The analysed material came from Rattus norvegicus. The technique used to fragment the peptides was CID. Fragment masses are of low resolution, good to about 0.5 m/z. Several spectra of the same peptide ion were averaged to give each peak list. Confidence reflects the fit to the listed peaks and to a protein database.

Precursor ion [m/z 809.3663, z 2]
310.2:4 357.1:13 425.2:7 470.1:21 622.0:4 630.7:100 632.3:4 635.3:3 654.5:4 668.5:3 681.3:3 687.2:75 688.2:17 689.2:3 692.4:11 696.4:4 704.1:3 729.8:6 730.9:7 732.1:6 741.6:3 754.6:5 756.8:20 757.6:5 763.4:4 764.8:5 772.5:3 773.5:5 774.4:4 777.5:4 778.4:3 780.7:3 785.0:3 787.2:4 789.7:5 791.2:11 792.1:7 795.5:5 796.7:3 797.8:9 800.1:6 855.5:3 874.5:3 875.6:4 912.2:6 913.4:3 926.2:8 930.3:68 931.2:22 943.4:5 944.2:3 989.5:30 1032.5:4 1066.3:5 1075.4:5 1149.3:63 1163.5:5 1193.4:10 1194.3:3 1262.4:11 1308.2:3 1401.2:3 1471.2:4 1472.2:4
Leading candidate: Q(pyro)DMPPPGGYGPIDYK
Confidence: 99%
Formula: C74H104N16O23S | Matched intensity: 35%
Peak labels:
310.2 4 y2
357.1 13 ?
425.2 7 y3
470.1 21 ?
622.0 4 ?
630.7 100 y12++
632.3 4 b6-NH3
635.3 3 y5
654.5 4 ?
668.5 3 ?
681.3 3 ?
687.2 75 y13-H2O++
688.2 17 ?
689.2 3 ?
692.4 11 y6
696.4 4 y13++
704.1 3 ?
729.8 6 ?
730.9 7 ?
732.1 6 ?
741.6 3 ?
754.6 5 ?
756.8 20 ?
757.6 5 ?
763.4 4 ?
764.8 5 ?
772.5 3 ?
773.5 5 ?
774.4 4 ?
777.5 4 ?
778.4 3 ?
780.7 3 ?
785.0 3 ?
787.2 4 ?
789.7 5 ?
791.2 11 ?
792.1 7 ?
795.5 5 ?
796.7 3 ?
797.8 9 ?
800.1 6 ?
855.5 3 ?
874.5 3 ?
875.6 4 ?
912.2 6 y8
913.4 3 ?
926.2 8 b9
930.3 68 ?
931.2 22 ?
943.4 5 ?
944.2 3 ?
989.5 30 ?
1032.5 4 ?
1066.3 5 y10
1075.4 5 ?
1149.3 63 ?
1163.5 5 y11
1193.4 10 b12
1194.3 3 b12 M+1
1262.4 11 ?
1308.2 3 ?
1401.2 3 ?
1471.2 4 ?
1472.2 4 ?